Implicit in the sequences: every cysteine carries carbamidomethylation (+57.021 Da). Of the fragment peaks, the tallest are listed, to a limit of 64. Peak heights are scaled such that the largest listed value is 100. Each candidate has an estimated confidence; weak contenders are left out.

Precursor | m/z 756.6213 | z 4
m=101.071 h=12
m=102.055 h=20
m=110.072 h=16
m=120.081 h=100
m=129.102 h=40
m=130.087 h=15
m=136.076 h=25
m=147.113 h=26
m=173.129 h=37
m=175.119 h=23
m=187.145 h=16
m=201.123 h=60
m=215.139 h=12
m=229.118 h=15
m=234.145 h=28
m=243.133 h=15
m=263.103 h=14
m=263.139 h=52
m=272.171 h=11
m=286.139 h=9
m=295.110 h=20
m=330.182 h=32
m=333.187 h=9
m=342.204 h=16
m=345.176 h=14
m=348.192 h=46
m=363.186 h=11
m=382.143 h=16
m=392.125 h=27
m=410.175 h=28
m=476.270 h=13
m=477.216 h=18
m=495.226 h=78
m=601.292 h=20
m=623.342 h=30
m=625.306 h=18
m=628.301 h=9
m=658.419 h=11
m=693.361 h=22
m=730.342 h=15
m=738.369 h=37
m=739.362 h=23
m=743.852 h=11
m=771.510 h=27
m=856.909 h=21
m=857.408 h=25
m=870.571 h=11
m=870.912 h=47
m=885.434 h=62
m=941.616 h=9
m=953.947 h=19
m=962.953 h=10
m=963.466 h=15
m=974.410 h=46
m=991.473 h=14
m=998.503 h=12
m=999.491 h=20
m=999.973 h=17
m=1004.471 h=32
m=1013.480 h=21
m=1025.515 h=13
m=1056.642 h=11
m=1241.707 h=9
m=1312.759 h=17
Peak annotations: 102.055 [immonium E]; 120.081 [immonium F]; 129.102 [y1-H2O]; 130.087 [y1-NH3]; 147.113 [y1]; 234.145 [y2]; 286.139 [internal-DLG]; 345.176 [y3-H2O]; 363.186 [y3]; 476.270 [y4]; 601.292 [b5]; 623.342 [y5]; 730.342 [b6]; 738.369 [y6]; 870.912 [b16^2]; 885.434 [y7]; 953.947 [b18-H2O^2]; 962.953 [b18^2]; 974.410 [b8]; 998.503 [y8]; 1004.471 [b19-H2O^2]; 1013.480 [b19^2]; 1025.515 [y19^2]
Shortlist: {"IRSEDEEDLGNARPSAPSTLFDFLESK": "99%"}
Modifications: none
Mass error: +1.4 ppm
Bonds covered: 13 of 26
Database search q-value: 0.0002
Protein: Tudor domain-containing protein 3 (TDRD3, Q9H7E2)
Stretches of unproven order: I1-D5, E7-D8, L9-A16, P17-S18

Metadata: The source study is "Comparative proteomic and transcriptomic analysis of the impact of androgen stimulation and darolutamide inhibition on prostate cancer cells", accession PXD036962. The sample material stems from Homo sapiens. Recorded for this sample: strain: VCaP; material: prostate cancer cell line. The proteins underwent trypsin digestion. The measurements used Q Exactive Plus as the mass spectrometer and HCD for fragmentation.